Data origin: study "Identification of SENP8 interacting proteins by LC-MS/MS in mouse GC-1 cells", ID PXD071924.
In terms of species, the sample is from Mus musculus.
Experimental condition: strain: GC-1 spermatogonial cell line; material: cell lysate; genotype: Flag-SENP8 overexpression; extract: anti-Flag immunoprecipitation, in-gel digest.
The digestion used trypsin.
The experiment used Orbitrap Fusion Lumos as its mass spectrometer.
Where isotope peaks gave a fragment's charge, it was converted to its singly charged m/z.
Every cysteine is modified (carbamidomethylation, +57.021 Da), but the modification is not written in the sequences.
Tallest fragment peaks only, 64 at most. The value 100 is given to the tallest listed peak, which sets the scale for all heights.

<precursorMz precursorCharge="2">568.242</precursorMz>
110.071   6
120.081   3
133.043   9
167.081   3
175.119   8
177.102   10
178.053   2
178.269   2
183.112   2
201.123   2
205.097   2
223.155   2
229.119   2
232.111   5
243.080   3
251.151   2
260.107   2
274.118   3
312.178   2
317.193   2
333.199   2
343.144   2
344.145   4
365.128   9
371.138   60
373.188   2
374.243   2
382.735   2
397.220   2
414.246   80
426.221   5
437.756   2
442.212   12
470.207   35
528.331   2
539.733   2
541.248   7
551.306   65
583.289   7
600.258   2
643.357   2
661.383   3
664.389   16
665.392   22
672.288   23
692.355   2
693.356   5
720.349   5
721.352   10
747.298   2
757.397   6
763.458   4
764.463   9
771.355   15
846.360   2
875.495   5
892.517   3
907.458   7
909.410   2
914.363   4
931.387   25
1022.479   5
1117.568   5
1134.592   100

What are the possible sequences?
#1 GFCVMDNHR | near certain, 99%

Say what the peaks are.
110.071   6 immonium H
120.081   3 immonium F
133.043   9 immonium C(cam)
167.081   3 ?
175.119   8 y1
177.102   10 a2
178.053   2 ?
178.269   2 ?
183.112   2 ?
201.123   2 ?
205.097   2 b2
223.155   2 ?
229.119   2 ?
232.111   5 ?
243.080   3 ?
251.151   2 ?
260.107   2 ?
274.118   3 ?
312.178   2 y2
317.193   2 ?
333.199   2 ?
343.144   2 ?
344.145   4 ?
365.128   9 b3
371.138   60 ?
373.188   2 ?
374.243   2 ?
382.735   2 ?
397.220   2 ?
414.246   80 ?
426.221   5 y3
437.756   2 ?
442.212   12 ?
470.207   35 ?
528.331   2 ?
539.733   2 y8(2+)
541.248   7 y4
551.306   65 ?
583.289   7 ?
600.258   2 ?
643.357   2 ?
661.383   3 ?
664.389   16 ?
665.392   22 ?
672.288   23 y5
692.355   2 ?
693.356   5 ?
720.349   5 ?
721.352   10 ?
747.298   2 ?
757.397   6 ?
763.458   4 ?
764.463   9 ?
771.355   15 y6
846.360   2 ?
875.495   5 ?
892.517   3 ?
907.458   7 ?
909.410   2 ?
914.363   4 y7-NH3
931.387   25 y7
1022.479   5 ?
1117.568   5 ?
1134.592   100 ?

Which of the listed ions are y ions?
y1, y2, y3, y4, y5, y6, y7 and y8.

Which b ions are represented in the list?
b2 and b3.

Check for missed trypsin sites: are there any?
Zero.